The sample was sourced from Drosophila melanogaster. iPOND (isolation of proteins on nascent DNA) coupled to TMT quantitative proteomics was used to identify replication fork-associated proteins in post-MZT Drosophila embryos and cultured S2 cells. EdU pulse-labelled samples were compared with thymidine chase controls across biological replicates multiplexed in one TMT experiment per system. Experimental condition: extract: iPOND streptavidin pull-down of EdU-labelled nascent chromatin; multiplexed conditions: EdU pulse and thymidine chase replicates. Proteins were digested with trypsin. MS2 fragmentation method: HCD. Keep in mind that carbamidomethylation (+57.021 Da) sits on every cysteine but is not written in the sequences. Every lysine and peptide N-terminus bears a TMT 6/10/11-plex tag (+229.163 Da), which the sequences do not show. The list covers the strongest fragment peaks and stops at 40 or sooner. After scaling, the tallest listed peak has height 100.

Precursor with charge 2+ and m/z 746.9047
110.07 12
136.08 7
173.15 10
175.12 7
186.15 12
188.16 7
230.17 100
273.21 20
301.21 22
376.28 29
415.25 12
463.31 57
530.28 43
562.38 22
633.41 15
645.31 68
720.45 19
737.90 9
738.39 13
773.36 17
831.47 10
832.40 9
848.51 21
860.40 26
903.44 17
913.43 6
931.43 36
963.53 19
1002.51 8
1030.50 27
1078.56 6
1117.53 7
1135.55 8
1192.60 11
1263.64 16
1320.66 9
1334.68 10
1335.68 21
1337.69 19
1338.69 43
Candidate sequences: {"ANDDQSAVSK": "near certain, 99%"}
Modified residues: only the fixed ones; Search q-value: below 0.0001; Protein's organism: Drosophila melanogaster; Order not shown by the fragments: none
Peak identities:
intact tag: 230.17
a1: 273.21
b1: 301.21
y1: 376.28
b2: 415.25
y2: 463.31
b3: 530.28
y3: 562.38
y4: 633.41
b4: 645.31
y5: 720.45
prec-H2O++: 737.90
prec-NH3++: 738.39
b5: 773.36
y6-NH3: 831.47
a6: 832.40
y6: 848.51
b6: 860.40
a7: 903.44
b7-H2O: 913.43
b7: 931.43
y7: 963.53
a8: 1002.51
b8: 1030.50
y8: 1078.56
b9: 1117.53
y9: 1192.60